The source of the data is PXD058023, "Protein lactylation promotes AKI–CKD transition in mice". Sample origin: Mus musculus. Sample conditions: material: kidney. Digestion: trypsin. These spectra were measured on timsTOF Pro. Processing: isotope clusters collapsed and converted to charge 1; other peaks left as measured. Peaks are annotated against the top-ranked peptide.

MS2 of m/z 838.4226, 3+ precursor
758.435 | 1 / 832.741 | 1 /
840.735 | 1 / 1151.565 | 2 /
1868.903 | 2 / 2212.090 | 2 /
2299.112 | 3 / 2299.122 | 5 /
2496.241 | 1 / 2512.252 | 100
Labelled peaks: 758.44 b6; 832.74 p-NH3³⁺; 1868.90 y16; 2212.09 y18; 2299.12 y19
Ranking:
1. TLSEK[+86.0368]IVYGHLDDPANQEIER (confidence 40%)
Neutral mass: 2512.246 Da